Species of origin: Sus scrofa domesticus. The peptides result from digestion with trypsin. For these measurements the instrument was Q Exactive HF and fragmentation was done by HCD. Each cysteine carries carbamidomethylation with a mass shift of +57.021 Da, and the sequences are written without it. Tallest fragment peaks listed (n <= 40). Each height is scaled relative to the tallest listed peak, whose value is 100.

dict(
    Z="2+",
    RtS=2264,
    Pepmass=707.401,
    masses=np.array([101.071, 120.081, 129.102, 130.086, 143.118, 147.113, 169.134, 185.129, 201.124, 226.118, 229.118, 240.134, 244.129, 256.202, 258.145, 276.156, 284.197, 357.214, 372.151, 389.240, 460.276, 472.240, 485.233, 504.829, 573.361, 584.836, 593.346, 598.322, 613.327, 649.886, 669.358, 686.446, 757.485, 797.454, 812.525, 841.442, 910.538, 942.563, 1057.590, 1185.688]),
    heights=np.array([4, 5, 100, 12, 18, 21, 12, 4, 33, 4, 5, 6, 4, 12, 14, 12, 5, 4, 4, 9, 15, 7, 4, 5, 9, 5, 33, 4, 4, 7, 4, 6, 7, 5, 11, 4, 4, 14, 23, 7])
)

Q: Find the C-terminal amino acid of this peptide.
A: Lysine [K].

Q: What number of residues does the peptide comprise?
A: Peptide length = 13 residues.

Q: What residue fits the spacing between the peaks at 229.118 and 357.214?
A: The two peaks differ by 128.096; this matches lysine (K), residue mass 128.095.

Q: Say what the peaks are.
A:
- 129.102: y1-H2O
- 201.124: a2
- 593.346: y11++
- 1057.590: y10
- 147.113: y1
- 460.276: y4
- 942.563: y9
- 258.145: y2-H2O
- 276.156: y2
- 130.086: y1-NH3
- 389.240: y3
- 573.361: y5
- 472.240: b4
- 1185.688: y11
- 757.485: y7
- 649.886: y12++
- 686.446: y6
- 584.836: y11-NH3++
- 229.118: b2
- 357.214: b3
- 841.442: b8
- 185.129: int. AL
- 244.129: int. KN(+0.98)
- 101.071: Q immonium
- 372.151: int. N(+0.98)GQA

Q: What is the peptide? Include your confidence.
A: DIKN(+0.98)GQALLALEK
Chance of being right: 0.99

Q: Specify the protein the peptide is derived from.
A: Actin binding LIM protein 1 (ABLIM1, A0A8D0P1G8), residues 232 to 244 (shared; other genes: 33).

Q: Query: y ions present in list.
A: y1, y2, y3, y4, y5, y6, y7, y9, y10, y11 and y12.

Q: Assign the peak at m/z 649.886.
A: The ion observed at m/z 649.886 is y12++. It represents the last 12 residues (IKNGQALLALEK), charge 2+.

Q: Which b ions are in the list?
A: b2, b3, b4 and b8.